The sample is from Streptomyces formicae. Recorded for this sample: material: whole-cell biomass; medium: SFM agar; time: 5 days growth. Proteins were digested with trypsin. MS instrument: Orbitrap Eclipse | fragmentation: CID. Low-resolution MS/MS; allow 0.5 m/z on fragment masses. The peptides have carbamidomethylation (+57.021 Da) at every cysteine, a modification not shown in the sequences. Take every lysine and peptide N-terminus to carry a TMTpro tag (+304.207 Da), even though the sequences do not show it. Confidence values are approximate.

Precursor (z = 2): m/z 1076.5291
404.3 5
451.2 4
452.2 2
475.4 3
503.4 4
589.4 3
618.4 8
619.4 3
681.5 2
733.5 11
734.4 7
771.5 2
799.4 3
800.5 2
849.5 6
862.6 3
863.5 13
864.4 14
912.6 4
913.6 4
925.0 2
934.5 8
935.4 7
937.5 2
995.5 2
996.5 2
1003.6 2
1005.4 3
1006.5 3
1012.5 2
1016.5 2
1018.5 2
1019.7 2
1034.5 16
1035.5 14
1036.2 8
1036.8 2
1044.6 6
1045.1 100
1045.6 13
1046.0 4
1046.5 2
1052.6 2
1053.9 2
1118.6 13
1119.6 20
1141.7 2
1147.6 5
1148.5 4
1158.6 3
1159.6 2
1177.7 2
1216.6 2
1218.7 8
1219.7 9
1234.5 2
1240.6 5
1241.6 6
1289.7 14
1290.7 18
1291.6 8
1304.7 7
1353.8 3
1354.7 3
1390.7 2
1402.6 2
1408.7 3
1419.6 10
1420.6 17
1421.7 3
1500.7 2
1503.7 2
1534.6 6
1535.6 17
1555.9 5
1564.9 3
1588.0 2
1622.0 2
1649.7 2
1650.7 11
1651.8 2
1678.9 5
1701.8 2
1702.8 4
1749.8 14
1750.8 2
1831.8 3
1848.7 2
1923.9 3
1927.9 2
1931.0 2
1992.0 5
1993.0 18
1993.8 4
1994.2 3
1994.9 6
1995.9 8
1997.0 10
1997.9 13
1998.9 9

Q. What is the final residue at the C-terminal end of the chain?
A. Arginine [R].

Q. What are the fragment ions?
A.
| m/z | ion |
|---|---|
| 451.2 | y_3 |
| 863.5 | y_6 |
| 934.5 | y_7 |
| 1005.4 | y_8 |
| 1118.6 | y_9 |
| 1290.7 | y_11 |
| 1419.6 | y_12 |
| 1534.6 | y_13 |
| 1649.7 | y_14 |
| 404.3 | b_1 |
| 503.4 | b_2 |
| 618.4 | b_3 |
| 733.5 | b_4 |
| 862.6 | b_5 |
| 1034.5 | b_7 |
| 1147.6 | b_8 |
| 1218.7 | b_9 |
| 1289.7 | b_10 |
| 1701.8 | b_13 |
| 1016.5 | b_7-H2O |
| 475.4 | a_2 |
| 1006.5 | a_7 |
| 1119.6 | a_8 |
| 619.4 | b_3 isotope |
| 1148.5 | b_8 isotope |
| 1291.6 | y_11 isotope |

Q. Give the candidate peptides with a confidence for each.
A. VVDDEGDLAAPWEEFR [very strong]